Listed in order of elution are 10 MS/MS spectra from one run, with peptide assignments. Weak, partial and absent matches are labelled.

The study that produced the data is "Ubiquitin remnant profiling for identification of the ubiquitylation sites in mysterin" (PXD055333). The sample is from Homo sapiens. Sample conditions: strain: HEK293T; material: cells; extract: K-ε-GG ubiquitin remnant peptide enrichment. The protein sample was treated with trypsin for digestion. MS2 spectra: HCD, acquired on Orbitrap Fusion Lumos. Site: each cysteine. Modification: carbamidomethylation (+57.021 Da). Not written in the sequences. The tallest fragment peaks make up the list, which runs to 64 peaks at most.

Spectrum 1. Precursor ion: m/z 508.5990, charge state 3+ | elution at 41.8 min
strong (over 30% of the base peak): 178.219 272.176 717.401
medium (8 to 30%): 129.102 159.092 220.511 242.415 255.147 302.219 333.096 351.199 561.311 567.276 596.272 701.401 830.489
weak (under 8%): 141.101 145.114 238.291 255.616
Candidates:
- HTLDELNPQK[+114.0429]SK 50%
- HTLDELNPQKSK[+114.0429] 10%
Localization is not certain.
Ion assignments for the first candidate:
| m/z | ion |
|---|---|
| 701.401 | y5 |
| 351.199 | y5++ |
| 596.272 | b5 |
| 129.102 | y1-H2O |

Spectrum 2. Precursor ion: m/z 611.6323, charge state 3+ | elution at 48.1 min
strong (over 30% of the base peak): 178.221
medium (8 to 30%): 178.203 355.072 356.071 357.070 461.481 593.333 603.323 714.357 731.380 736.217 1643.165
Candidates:
- EKEIDDCLVQAK[+114.0429]DR 60%
Ion assignments:
| m/z | ion |
|---|---|
| 603.323 | y4 |
| 731.380 | y5 |
| 714.357 | y5-NH3 |

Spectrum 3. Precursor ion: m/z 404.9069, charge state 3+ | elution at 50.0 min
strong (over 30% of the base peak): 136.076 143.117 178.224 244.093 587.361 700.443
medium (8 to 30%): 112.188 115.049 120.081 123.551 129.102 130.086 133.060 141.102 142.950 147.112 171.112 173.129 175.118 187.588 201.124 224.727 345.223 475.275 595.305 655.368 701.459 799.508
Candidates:
- AVDQVIK[+114.0429]AVR 98%
Calculated mass: 1211.6986 Da; Explained intensity: 29%; Bond coverage: 6 of 9; Protein match: Phosphatidylinositol 4-phosphate 3-kinase C2 domain-containing subunit alpha (PIK3C2A, O00443)
Ion assignments:
| m/z | ion |
|---|---|
| 175.118 | y1 |
| 345.223 | y3 |
| 587.361 | y4 |
| 700.443 | y5 |
| 799.508 | y6 |
| 171.112 | b2 |
| 143.117 | a2 |

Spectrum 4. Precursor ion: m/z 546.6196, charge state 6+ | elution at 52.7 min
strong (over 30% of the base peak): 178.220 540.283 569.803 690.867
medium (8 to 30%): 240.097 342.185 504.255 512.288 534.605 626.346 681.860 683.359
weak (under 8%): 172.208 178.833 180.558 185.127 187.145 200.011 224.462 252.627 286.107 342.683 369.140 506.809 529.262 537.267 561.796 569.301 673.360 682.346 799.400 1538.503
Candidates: unidentified

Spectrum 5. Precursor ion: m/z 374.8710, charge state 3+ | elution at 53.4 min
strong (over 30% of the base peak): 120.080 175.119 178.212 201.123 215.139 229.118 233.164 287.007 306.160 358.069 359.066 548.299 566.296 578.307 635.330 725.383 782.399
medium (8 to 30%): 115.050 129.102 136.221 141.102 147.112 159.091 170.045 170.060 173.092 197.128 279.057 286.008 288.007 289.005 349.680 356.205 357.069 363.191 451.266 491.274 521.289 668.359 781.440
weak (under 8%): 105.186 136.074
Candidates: unidentified

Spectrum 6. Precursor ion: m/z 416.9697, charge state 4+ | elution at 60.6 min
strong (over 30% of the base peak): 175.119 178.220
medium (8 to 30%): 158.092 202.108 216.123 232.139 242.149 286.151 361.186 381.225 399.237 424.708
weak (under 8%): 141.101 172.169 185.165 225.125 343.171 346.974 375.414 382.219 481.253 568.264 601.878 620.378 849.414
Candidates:
- TK[+114.0429]FGYHIIMVEGR 65%
Ion assignments:
| m/z | ion |
|---|---|
| 175.119 | y1 |
| 232.139 | y2 |
| 361.186 | y3 |
| 424.708 | b6++ |
| 481.253 | b7++ |
| 158.092 | y1-NH3 |
| 343.171 | y3-H2O |

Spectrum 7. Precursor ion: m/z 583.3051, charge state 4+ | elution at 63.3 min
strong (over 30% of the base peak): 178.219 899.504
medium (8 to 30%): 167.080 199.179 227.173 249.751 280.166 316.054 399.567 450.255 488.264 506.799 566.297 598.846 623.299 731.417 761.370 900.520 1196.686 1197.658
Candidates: no reliable match

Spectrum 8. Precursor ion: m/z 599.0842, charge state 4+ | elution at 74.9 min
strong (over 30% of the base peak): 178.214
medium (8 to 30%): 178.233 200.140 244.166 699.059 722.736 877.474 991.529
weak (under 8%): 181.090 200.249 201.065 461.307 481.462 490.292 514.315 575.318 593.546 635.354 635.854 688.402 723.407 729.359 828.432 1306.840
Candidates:
- NLALDINELKPGNLLKDK[+114.0429]DR 30%
- NLALDINELKPGNLLK[+114.0429]DKDR 30%
Localization is not certain.
Ion assignments for the first candidate:
| m/z | ion |
|---|---|
| 635.354 | y10++ |
| 877.474 | y14++ |
| 991.529 | y16++ |
| 699.059 | y17+++ |
| 722.736 | y18+++ |
| 200.140 | a2 |
| 635.854 | y10++ isotope |

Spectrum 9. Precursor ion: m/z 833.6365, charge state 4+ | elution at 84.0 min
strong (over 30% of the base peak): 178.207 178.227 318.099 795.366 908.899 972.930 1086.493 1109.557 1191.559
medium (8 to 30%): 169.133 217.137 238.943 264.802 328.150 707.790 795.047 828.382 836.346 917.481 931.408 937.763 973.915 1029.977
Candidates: not identified

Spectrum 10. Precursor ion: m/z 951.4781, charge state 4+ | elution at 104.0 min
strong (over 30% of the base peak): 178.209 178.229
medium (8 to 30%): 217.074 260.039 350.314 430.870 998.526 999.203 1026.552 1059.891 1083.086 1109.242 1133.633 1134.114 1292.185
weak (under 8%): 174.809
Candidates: unknown